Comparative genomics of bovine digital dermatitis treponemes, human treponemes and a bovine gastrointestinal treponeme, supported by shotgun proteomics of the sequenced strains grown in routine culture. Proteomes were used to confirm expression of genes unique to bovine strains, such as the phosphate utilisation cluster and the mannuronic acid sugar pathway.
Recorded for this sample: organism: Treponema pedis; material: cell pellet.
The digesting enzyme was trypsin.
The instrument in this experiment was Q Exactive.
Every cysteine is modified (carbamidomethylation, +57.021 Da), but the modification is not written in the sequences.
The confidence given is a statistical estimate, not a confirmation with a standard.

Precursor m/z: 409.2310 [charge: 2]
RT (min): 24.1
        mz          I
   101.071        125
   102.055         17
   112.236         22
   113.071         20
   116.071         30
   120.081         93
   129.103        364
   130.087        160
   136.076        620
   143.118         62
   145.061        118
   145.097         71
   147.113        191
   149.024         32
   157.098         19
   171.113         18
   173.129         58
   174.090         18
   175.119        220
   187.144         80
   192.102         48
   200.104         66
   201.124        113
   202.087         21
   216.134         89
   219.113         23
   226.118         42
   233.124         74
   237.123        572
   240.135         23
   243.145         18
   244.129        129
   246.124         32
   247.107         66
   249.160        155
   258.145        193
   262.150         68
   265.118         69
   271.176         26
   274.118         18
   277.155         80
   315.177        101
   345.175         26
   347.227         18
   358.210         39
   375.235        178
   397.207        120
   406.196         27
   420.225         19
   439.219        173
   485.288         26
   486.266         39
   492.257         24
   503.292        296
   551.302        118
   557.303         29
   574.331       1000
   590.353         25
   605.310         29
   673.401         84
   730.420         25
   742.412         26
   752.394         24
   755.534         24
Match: SGVAQSLR (confidence 99%)
Elemental formula: C33H60N12O12
Theoretical neutral mass: 816.4454 Da
Precursor mass error: +2.5 ppm
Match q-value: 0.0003
From protein: LysM domain-containing protein (TPE_0466, S5ZK63)
Protein positions: 150-157
Measured neutral mass: 816.447 Da
Order not fixed by the main ion series: S6-L7
Fragment matches: 574.331 y5, 503.292 y4, 175.119 y1, 375.235 y3, 244.129 b3, 101.071 imm. Q, 145.061 b2, 216.134 a3, 673.401 y6, 226.118 b3-H2O, 358.210 y3-NH3, 486.266 y4-NH3, 557.303 y5-NH3, 271.176 y2-NH3, 730.420 y7, 243.145 y4-H2O^2+